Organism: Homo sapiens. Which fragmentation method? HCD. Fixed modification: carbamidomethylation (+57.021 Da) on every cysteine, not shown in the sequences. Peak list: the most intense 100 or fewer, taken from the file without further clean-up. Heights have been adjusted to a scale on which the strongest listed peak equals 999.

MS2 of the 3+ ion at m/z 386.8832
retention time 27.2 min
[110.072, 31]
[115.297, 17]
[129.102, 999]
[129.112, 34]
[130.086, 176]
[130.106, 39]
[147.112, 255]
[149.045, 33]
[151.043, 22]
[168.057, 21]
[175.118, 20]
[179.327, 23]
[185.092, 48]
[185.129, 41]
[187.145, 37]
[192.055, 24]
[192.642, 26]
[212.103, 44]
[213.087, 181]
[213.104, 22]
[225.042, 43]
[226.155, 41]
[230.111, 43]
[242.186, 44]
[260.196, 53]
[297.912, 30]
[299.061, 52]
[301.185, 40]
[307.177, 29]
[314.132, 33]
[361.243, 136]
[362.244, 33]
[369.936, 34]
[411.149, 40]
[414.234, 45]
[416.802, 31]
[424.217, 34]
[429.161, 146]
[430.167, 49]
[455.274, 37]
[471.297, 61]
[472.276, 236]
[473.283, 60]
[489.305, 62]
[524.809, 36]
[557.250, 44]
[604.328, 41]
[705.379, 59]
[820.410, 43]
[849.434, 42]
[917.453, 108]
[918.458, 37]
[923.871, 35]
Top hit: IKPDTDQTLK, 0.99
Modified residues: none
Formula: C50H87N13O18
Theoretical neutral mass: 1157.6292 Da
Precursor mass error: -1.2 ppm
Intensity explained: 68%
Cleavages seen: 8 of 9
Protein match: Zinc finger protein ubi-d4 (DPF2, Q92785)
Location: 98-107
Stretches of unproven order: I1-K2
What each peak is:
ion	m/z
y1+	147.112
y2+	260.196
y3+	361.243
y4+	489.305
y5+	604.328
y6+	705.379
y7+	820.410
y8+	917.453
b2+	242.186
y1-H2O+	129.102
y1-NH3+	130.086
y4-H2O+	471.297
y4-NH3+	472.276
int(PDT)	314.132
int(PDTD)	429.161
y1-H2O+ isotope	130.106
y3+ isotope	362.244
int(PDTD) isotope	430.167
y4-NH3+ isotope	473.283
y8+ isotope	918.458